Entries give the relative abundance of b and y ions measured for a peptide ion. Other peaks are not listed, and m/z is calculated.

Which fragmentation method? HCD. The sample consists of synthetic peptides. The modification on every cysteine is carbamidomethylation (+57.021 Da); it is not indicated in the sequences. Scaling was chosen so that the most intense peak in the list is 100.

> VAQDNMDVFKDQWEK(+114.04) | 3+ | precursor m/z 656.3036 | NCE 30
171.113	44	b2
261.156	100	y1
299.171	9	b3
390.198	15	y2
547.767	5	y7(2+)
576.278	16	y3
720.335	9	y10(2+)
777.356	10	y11(2+)
819.363	13	y5
834.870	11	y12(2+)
898.899	7	y13(2+)
934.418	14	y14(2+)
947.458	19	y6
1094.526	28	y7
1193.595	7	y8
1308.622	9	y9

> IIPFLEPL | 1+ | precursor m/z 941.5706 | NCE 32
132.102	20	y1
227.175	25	b2
229.155	100	y2
324.228	11	b3
471.297	44	b4
584.381	8	b5
713.423	13	b6
715.403	35	y6
810.476	2	b7
828.487	3	y7

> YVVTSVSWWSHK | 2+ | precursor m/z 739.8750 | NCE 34
147.113	10	y1
263.139	100	b2
284.172	27	y2
362.207	11	b3
371.204	38	y3
463.255	5	b4
550.287	3	b5
557.283	28	y4
559.275	7	y9(2+)
608.809	3	y10(2+)
743.362	16	y5
830.394	41	y6
929.463	15	y7
1016.495	35	y8
1108.546	6	b9
1117.542	51	y9
1216.611	48	y10

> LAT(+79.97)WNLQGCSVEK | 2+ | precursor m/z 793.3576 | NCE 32
147.113	17	y1
185.128	14	b2
276.155	20	y2
366.142	27	b3
375.224	9	y3
462.256	17	y4
610.790	2	y10(2+)
622.286	14	y5
666.265	4	b5
679.308	100	y6
779.349	2	b6
807.367	55	y7
920.451	74	y8
1034.494	89	y9
1220.573	36	y10
1401.587	2	y11

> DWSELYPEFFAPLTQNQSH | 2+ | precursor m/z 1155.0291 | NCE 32
156.077	15	y1
243.109	14	y2
302.114	38	b2
389.146	16	b3
485.210	15	y4
518.188	26	b4
613.269	22	y5
631.272	34	b5
714.317	27	y6
794.336	11	b6
924.453	100	y8
995.490	33	y9
1142.559	15	y10
1289.627	11	y11
1515.723	27	y13

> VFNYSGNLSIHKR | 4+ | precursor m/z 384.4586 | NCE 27
175.119	22	y1
220.640	10	y3(2+)
247.144	30	b2
277.182	7	y4(2+)
303.214	16	y2
320.698	26	y5(2+)
337.861	2	y9(3+)
361.187	61	b3
377.240	38	y6(2+)
434.262	26	y7(2+)
440.273	43	y3
462.772	100	y8(2+)
506.288	29	y9(2+)
524.250	17	b4
553.357	29	y4
587.820	7	y10(2+)
640.389	70	y5
644.841	3	y11(2+)
753.473	15	y6
867.516	1	y7
924.537	1	y8

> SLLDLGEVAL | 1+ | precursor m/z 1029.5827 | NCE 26
201.123	9	b2
302.207	3	y3
314.207	6	b3
429.234	46	b4
431.250	3	y4
488.271	5	y5
542.318	29	b5
599.340	30	b6
601.356	8	y6
716.383	5	y7
728.383	100	b7
827.451	94	b8
829.467	4	y8
898.488	49	b9